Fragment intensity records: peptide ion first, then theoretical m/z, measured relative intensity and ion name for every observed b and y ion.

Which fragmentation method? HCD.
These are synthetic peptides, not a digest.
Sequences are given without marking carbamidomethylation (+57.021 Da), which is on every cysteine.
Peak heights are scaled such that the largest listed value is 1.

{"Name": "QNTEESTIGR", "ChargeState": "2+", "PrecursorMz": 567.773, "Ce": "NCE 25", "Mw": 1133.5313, "mass_to_charge": [175.119, 232.140, 243.109, 344.156, 345.224, 396.198, 446.272, 446.722, 473.199, 503.744, 533.304, 602.242, 662.347, 791.389, 892.437, 1006.480], "height": [0.13, 0.61, 0.29, 0.08, 0.22, 0.02, 0.36, 0.11, 0.04, 0.02, 1.00, 0.03, 0.89, 0.38, 0.50, 0.10], "label": ["y(1)", "y(2)", "b(2)", "b(3)", "y(3)", "y(7)^2", "y(4)", "y(8)^2", "b(4)", "y(9)^2", "y(5)", "b(5)", "y(6)", "y(7)", "y(8)", "y(9)"]}

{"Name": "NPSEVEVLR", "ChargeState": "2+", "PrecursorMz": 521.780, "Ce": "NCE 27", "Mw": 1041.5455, "mass_to_charge": [175.119, 212.103, 288.203, 299.135, 308.195, 387.271, 416.232, 428.178, 464.759, 516.314, 527.246, 615.382, 656.289, 744.425, 755.357, 831.457, 928.510], "height": [0.09, 0.24, 0.23, 0.04, 0.03, 0.20, 0.02, 0.05, 1.00, 0.50, 0.03, 0.49, 0.01, 0.39, 0.01, 0.56, 0.06], "label": ["y(1)", "b(2)", "y(2)", "b(3)", "y(5)^2", "y(3)", "y(7)^2", "b(4)", "y(8)^2", "y(4)", "b(5)", "y(5)", "b(6)", "y(6)", "b(7)", "y(7)", "y(8)"]}

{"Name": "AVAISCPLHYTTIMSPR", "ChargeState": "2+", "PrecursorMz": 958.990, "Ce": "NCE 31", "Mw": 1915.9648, "mass_to_charge": [171.113, 175.119, 242.150, 272.172, 355.234, 359.204, 442.266, 490.244, 553.277, 602.297, 603.328, 609.819, 658.345, 699.349, 704.376, 738.360, 781.876, 805.424, 812.433, 838.418, 873.937, 923.471, 949.492, 968.487, 1105.546, 1112.556, 1213.603, 1218.630, 1314.651, 1315.683, 1427.735, 1475.713, 1558.776, 1562.745, 1645.808, 1675.829, 1746.867], "height": [0.38, 0.04, 0.92, 0.13, 0.18, 0.16, 0.08, 0.11, 0.17, 0.05, 0.08, 0.02, 0.27, 0.03, 0.13, 0.20, 0.24, 0.37, 0.02, 0.19, 0.31, 0.04, 0.12, 0.65, 0.48, 0.05, 0.02, 0.11, 0.02, 1.00, 0.03, 0.24, 0.03, 0.57, 0.02, 0.05, 0.05], "label": ["b(2)", "y(1)", "b(3)", "y(2)", "b(4)", "y(3)", "b(5)", "y(4)", "y(9)^2", "b(6)", "y(5)", "y(10)^2", "y(11)^2", "b(7)", "y(6)", "y(12)^2", "y(13)^2", "y(7)", "b(8)", "y(14)^2", "y(15)^2", "y(16)^2", "b(9)", "y(8)", "y(9)", "b(10)", "b(11)", "y(10)", "b(12)", "y(11)", "b(13)", "y(12)", "b(14)", "y(13)", "b(15)", "y(14)", "y(15)"]}

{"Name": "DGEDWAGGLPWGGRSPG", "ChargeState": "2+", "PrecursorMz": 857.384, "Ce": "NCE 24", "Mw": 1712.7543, "mass_to_charge": [173.056, 173.092, 260.124, 302.098, 416.225, 417.125, 473.247, 530.268, 603.205, 649.325, 674.242, 706.839, 716.347, 731.263, 771.342, 771.360, 788.285, 813.400, 901.369, 926.484, 983.506, 1040.527, 1111.564, 1184.501, 1241.522, 1297.644, 1412.671, 1454.645, 1541.677], "height": [0.01, 0.10, 0.04, 0.03, 0.02, 0.07, 0.04, 0.17, 0.07, 0.04, 0.13, 0.01, 0.04, 0.03, 0.04, 0.04, 0.07, 1.00, 0.26, 0.06, 0.08, 0.34, 0.21, 0.04, 0.01, 0.03, 0.01, 0.03, 0.04], "label": ["b(2)", "y(2)", "y(3)", "b(3)", "y(4)", "b(4)", "y(5)", "y(6)", "b(5)", "y(13)^2", "b(6)", "y(14)^2", "y(7)", "b(7)", "b(15)^2", "y(15)^2", "b(8)", "y(8)", "b(9)", "y(9)", "y(10)", "y(11)", "y(12)", "b(11)", "b(12)", "y(13)", "y(14)", "b(14)", "b(15)"]}

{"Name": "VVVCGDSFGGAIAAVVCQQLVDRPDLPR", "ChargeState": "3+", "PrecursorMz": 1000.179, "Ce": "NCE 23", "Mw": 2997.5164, "mass_to_charge": [175.119, 199.144, 298.213, 377.222, 385.256, 458.243, 630.292, 753.437, 883.473, 918.991, 975.533, 1039.562, 1068.073, 1141.607, 1185.123, 1233.593, 1242.637, 1271.148, 1351.163, 1364.183, 1400.697, 1412.710], "height": [0.13, 0.50, 0.25, 0.11, 0.11, 0.10, 0.11, 0.09, 0.20, 0.09, 0.17, 0.14, 0.76, 0.40, 0.38, 0.11, 0.25, 0.95, 1.00, 0.09, 0.32, 0.11], "label": ["y(1)", "b(2)", "b(3)", "y(6)^2", "y(3)", "b(4)", "b(6)", "y(6)", "y(15)^2", "y(16)^2", "y(17)^2", "y(19)^2", "y(20)^2", "y(21)^2", "y(22)^2", "b(13)", "y(23)^2", "y(24)^2", "y(25)^2", "b(26)^2", "y(26)^2", "b(27)^2"]}

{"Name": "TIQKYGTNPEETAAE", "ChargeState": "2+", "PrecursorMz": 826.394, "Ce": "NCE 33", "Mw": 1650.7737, "mass_to_charge": [148.060, 215.139, 219.098, 290.135, 343.198, 391.182, 453.738, 471.293, 502.264, 520.225, 566.785, 631.307, 634.356, 681.830, 691.377, 746.320, 792.425, 906.468, 1132.563, 1261.606, 1309.591, 1362.654, 1433.691, 1437.649], "height": [0.69, 1.00, 0.94, 0.15, 0.49, 0.13, 0.07, 0.15, 0.08, 0.05, 0.25, 0.17, 0.35, 0.11, 0.15, 0.35, 0.13, 0.87, 0.21, 0.16, 0.11, 0.05, 0.03, 0.05], "label": ["y(1)", "b(2)", "y(2)", "y(3)", "b(3)", "y(4)", "b(8)^2", "b(4)", "b(9)^2", "y(5)", "b(10)^2", "b(11)^2", "b(5)", "b(12)^2", "b(6)", "y(7)", "b(7)", "b(8)", "b(10)", "b(11)", "y(12)", "b(12)", "b(13)", "y(13)"]}

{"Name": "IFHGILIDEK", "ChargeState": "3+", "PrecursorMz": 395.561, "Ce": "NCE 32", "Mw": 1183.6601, "mass_to_charge": [147.113, 196.095, 199.613, 228.124, 252.637, 261.160, 276.155, 284.666, 309.179, 391.182, 398.219, 455.240, 462.761, 504.266, 536.295, 568.324, 617.350, 681.408, 730.435, 787.456, 924.515], "height": [0.58, 0.02, 0.04, 0.01, 0.03, 0.01, 1.00, 0.01, 0.04, 0.92, 0.25, 0.91, 0.34, 0.56, 0.05, 0.71, 0.28, 0.24, 0.05, 0.38, 0.02], "label": ["y(1)", "y(3)^2", "b(3)^2", "b(4)^2", "y(4)^2", "b(2)", "y(2)", "b(5)^2", "y(5)^2", "y(3)", "b(3)", "b(4)", "y(8)^2", "y(4)", "y(9)^2", "b(5)", "y(5)", "b(6)", "y(6)", "y(7)", "y(8)"]}

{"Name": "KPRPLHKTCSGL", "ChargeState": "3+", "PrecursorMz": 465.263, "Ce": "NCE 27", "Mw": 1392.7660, "mass_to_charge": [132.102, 189.123, 276.155, 365.230, 382.256, 401.697, 429.277, 436.186, 479.801, 559.816, 584.816, 592.393, 603.332, 631.843, 633.343, 665.329, 729.452, 802.388, 1012.524], "height": [0.09, 0.05, 0.01, 0.04, 0.01, 0.02, 0.03, 0.02, 0.01, 0.04, 0.02, 0.01, 0.09, 0.29, 1.00, 0.05, 0.04, 0.02, 0.02], "label": ["y(1)", "y(2)", "y(3)", "b(6)^2", "b(3)", "y(7)^2", "b(7)^2", "y(4)", "b(8)^2", "b(9)^2", "y(10)^2", "b(5)", "b(10)^2", "b(11)^2", "y(11)^2", "y(6)", "b(6)", "y(7)", "y(9)"]}

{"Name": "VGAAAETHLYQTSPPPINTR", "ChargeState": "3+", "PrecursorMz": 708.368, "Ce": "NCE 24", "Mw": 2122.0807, "mass_to_charge": [157.097, 175.119, 228.134, 299.171, 300.677, 349.203, 370.208, 397.730, 441.246, 499.251, 507.256, 555.799, 571.285, 600.346, 621.809, 637.330, 665.325, 697.399, 713.852, 737.358, 762.402, 794.452, 812.926, 850.442, 877.447, 881.484, 912.966, 948.484, 982.532, 984.003, 1012.513, 1013.505, 1141.564, 1242.611, 1329.643], "height": [0.07, 0.01, 0.08, 0.05, 0.01, 0.11, 0.03, 1.00, 0.06, 0.02, 0.02, 0.01, 0.15, 0.08, 0.11, 0.01, 0.08, 0.32, 0.01, 0.02, 0.01, 0.73, 0.01, 0.04, 0.02, 0.08, 0.07, 0.06, 0.07, 0.02, 0.05, 0.10, 0.05, 0.02, 0.10], "label": ["b(2)", "y(1)", "b(3)", "b(4)", "y(5)^2", "y(6)^2", "b(5)", "y(7)^2", "y(8)^2", "b(6)", "b(10)^2", "y(10)^2", "b(11)^2", "y(5)", "b(12)^2", "y(11)^2", "b(13)^2", "y(6)", "b(14)^2", "b(8)", "y(13)^2", "y(7)", "y(14)^2", "b(9)", "y(15)^2", "y(8)", "y(16)^2", "y(17)^2", "y(9)", "y(18)^2", "y(19)^2", "b(10)", "b(11)", "b(12)", "b(13)"]}

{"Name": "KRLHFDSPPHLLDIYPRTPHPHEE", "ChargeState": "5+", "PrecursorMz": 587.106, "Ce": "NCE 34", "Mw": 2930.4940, "mass_to_charge": [148.060, 268.177, 277.103, 285.203, 327.847, 341.711, 399.224, 405.884, 414.162, 442.741, 443.579, 481.274, 491.267, 511.215, 519.616, 535.267, 535.346, 539.793, 550.268, 608.323, 618.648, 631.799, 650.999, 664.865, 683.350, 688.341, 696.050, 712.360, 729.732, 745.855, 778.920, 797.442, 802.397, 807.769, 835.462, 858.939, 927.468, 975.995, 981.526, 1099.528], "height": [0.89, 0.37, 0.05, 0.03, 0.03, 0.21, 0.23, 0.69, 0.28, 0.55, 0.21, 0.08, 0.64, 0.81, 0.19, 0.03, 0.20, 1.00, 0.22, 0.83, 0.05, 0.14, 0.05, 0.18, 0.17, 0.30, 0.05, 0.10, 0.12, 0.38, 0.14, 0.15, 0.44, 0.07, 0.05, 0.16, 0.08, 0.06, 0.08, 0.12], "label": ["y(1)", "b(4)^2", "y(2)", "b(2)", "b(8)^3", "b(5)^2", "b(6)^2", "b(10)^3", "y(3)", "b(7)^2", "b(11)^3", "b(12)^3", "b(8)^2", "y(4)", "b(13)^3", "y(13)^3", "b(4)", "b(9)^2", "y(9)^2", "b(10)^2", "y(15)^3", "y(10)^2", "y(16)^3", "b(11)^2", "y(17)^3", "y(11)^2", "b(17)^3", "y(18)^3", "b(18)^3", "y(12)^2", "b(13)^2", "b(6)", "y(13)^2", "b(20)^3", "b(14)^2", "y(14)^2", "y(15)^2", "y(16)^2", "b(8)", "y(9)"]}

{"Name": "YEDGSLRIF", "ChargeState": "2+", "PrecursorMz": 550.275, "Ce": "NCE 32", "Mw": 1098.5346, "mass_to_charge": [166.086, 293.113, 435.271, 548.355, 635.388, 692.409, 807.436, 821.379, 936.479], "height": [0.11, 0.18, 0.05, 0.06, 0.06, 0.45, 1.00, 0.05, 0.34], "label": ["y(1)", "b(2)", "y(3)", "y(4)", "y(5)", "y(6)", "y(7)", "b(7)", "y(8)"]}